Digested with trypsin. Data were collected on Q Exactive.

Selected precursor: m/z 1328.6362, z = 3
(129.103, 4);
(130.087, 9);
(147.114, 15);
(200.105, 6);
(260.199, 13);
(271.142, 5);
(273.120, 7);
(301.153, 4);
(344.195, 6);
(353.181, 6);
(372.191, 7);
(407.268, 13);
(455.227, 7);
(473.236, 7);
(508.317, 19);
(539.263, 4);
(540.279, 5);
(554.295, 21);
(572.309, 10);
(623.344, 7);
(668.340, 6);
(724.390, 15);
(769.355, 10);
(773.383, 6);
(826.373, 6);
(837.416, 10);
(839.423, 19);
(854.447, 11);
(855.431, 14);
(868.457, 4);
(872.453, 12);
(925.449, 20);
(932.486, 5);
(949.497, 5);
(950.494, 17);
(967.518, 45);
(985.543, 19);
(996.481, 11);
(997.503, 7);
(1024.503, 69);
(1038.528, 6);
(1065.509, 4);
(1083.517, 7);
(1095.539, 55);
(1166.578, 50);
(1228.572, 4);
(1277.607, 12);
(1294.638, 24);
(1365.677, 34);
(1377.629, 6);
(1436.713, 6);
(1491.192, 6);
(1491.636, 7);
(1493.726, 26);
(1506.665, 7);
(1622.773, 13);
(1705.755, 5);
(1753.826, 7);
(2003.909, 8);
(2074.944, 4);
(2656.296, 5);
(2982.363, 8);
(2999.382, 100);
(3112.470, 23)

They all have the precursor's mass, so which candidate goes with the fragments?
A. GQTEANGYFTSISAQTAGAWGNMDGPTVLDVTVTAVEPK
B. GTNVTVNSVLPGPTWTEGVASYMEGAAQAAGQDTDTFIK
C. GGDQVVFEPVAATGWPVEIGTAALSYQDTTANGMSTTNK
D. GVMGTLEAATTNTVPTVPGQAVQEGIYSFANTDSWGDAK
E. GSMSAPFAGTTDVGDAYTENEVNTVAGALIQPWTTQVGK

Result: B, GTNVTVNSVLPGPTWTEGVASYMEGAAQAAGQDTDTFIK.

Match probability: 99%
Peaks accounted for: 147.11: y1, 260.20: y2, 407.27: y3, 508.32: y4, 623.34: y5, 724.39: y6, 839.42: y7, 1024.50: y9, 1095.54: y10, 1166.58: y11, 1294.64: y12, 1365.68: y13, 1436.71: y14, 1493.73: y15, 1622.77: y16, 1753.83: y17, 2003.91: y19, 2074.94: y20, 2999.38: y29, 3112.47: y30, 273.12: b3, 372.19: b4, 473.24: b5, 572.31: b6, 773.38: b8, 872.45: b9, 985.54: b10, 129.10: y1-18, 130.09: y1-17, 539.26: y10-18^2+, 1277.61: y12-17, 2982.36: y29-17, 1491.19: y29-18^2+, 455.23: b5-18, 554.30: b6-18, 668.34: b7-18, 854.45: b9-18, 855.43: b9-17, 967.52: b10-18, 344.20: a4, 200.11: int AQ, 271.14: int AAQ, 301.15: int VNS